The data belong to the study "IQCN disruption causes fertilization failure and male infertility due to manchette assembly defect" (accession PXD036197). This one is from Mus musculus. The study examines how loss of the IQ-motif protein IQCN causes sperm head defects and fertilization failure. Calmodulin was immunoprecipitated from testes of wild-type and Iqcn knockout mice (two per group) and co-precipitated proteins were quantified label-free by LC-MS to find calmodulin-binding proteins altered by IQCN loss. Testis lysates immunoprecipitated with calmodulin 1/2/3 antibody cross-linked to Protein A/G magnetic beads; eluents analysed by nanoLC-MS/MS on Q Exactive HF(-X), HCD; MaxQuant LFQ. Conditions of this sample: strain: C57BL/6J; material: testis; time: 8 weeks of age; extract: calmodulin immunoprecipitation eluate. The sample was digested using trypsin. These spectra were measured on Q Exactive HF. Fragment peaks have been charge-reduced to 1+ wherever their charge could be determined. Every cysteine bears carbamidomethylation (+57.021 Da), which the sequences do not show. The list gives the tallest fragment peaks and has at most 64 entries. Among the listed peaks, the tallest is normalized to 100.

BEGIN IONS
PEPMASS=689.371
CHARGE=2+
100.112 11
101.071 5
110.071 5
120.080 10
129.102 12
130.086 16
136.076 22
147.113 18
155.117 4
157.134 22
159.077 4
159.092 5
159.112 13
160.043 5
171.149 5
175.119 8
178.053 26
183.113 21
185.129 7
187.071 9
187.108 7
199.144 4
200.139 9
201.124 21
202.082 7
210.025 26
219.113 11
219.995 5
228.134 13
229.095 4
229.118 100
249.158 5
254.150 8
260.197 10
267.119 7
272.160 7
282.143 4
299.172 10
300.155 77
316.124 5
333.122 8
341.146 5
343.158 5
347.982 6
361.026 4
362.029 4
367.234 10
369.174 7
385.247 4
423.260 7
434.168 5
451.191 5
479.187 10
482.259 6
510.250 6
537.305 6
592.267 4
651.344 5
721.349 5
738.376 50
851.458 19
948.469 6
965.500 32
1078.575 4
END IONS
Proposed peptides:
1) LDALNLSNNYIK (very strong)
PTMs: none; Molecular formula: C61H100N16O20; Share of listed intensity explained: 67%; Source protein: Dynein axonemal assembly factor 1 (Dnaaf1, Q9D2H9); Organism: Mus musculus; Precursor neutral mass: 1376.727 Da
Fragment assignments: 129.102 -> y1-H2O, 130.086 -> y1-NH3, 136.076 -> immonium Y, 147.113 -> y1, 157.134 -> internal AL-CO, 159.077 -> internal DA-CO, 185.129 -> internal AL, 187.071 -> internal DA, 200.139 -> internal LN-CO, 201.124 -> a2, 202.082 -> internal SN, 228.134 -> internal LN, 229.095 -> internal NN, 229.118 -> b2, 260.197 -> y2, 272.160 -> a3, 282.143 -> b3-H2O, 299.172 -> internal ALN, 300.155 -> b3, 316.124 -> internal SNN, 423.260 -> y3, 479.187 -> internal SNNY, 510.250 -> b5-NH3, 537.305 -> y4, 651.344 -> y5, 721.349 -> y6-NH3, 738.376 -> y6, 851.458 -> y7, 948.469 -> y8-NH3, 965.500 -> y8, 1078.575 -> y9